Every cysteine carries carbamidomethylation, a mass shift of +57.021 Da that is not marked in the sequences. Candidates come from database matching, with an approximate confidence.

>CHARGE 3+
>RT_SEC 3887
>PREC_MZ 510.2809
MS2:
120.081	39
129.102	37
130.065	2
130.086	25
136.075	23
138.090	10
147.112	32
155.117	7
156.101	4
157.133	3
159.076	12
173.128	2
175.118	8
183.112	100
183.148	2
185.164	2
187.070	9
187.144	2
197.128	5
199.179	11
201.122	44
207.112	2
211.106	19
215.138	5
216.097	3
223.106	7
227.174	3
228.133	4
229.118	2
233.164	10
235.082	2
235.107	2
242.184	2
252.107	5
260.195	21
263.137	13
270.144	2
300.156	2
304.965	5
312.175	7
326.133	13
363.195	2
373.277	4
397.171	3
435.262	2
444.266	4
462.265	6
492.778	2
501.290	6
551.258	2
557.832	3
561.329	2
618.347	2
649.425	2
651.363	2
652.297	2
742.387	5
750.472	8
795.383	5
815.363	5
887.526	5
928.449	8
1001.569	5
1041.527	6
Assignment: EVDALNHTYLLLK
Probability correct: 99%
Formula: C70H113N17O21; Calculated mass: 1527.8297 Da; Bond coverage: 9 of 12; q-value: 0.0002; Source protein: MAGE family member A13 (Magea13, Q99PA7); Position in protein: 143-155; Residues the ladder does not order: E1-V2, D3-A4, Y9-L10
Matched peaks: y1 +K = 147.112, y2 +L = 260.195, y3 +L = 373.277, y3++ = 187.144, y5 +YL = 649.425, y6 +T = 750.472, y7 +H = 887.526, y7++ = 444.266, y8 +N = 1001.569, y8++ = 501.290, y9++ +L = 557.832, b2 +EV = 229.118, y1-H2O = 129.102, y1-NH3 = 130.086, y2-H2O = 242.184, y7-H2O++ = 435.262, y8-NH3++ = 492.778, b2-H2O = 211.106, b3-H2O = 326.133, b4-H2O = 397.171, a2 = 201.122, internal DAL = 300.156, Y immonium = 136.075

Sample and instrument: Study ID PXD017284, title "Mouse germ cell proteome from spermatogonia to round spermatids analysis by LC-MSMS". Sampled organism(s): Mus musculus. Experimental condition: material: male germ cells; fraction: fraction 3. Proteins were subjected to digestion with trypsin. MS instrument: Q Exactive HF | fragmentation: HCD.